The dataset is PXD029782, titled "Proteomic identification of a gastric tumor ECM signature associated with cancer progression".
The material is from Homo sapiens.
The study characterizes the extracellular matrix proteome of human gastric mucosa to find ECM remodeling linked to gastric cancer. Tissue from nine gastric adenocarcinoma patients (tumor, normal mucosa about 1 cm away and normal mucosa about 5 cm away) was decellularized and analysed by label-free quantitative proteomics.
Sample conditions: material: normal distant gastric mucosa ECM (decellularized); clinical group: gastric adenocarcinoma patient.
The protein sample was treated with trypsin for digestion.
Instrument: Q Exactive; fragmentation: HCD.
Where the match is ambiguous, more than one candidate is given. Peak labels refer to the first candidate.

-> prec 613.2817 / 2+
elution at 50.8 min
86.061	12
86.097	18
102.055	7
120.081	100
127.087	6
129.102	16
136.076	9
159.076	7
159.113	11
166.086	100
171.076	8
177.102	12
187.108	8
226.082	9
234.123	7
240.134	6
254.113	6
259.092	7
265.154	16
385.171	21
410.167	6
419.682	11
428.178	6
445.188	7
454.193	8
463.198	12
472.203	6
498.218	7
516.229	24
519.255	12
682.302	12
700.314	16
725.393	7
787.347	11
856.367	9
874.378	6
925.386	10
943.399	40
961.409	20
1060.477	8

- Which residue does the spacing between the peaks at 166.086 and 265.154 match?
  The difference is 99.068, which corresponds to valine (V), residue mass 99.068.

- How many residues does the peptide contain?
  It contains 11 residues.

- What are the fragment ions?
  166.086 y1; 265.154 y2; 516.229 b4; 700.314 b6; 787.347 b7; 874.378 b8; 961.409 b9; 1060.477 b10; 240.134 b2-H2O; 498.218 b4-H2O; 682.302 b6-H2O; 385.171 b7-H2O²⁺; 856.367 b8-H2O; 943.399 b9-H2O; 472.203 b9-H2O²⁺; 159.113 int SV-CO; 187.108 int SV; 259.092 int EE; 102.055 Imm-E; 120.081 Imm-F

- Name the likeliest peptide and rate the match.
  KEEEPSSSSVF (confidence 99%)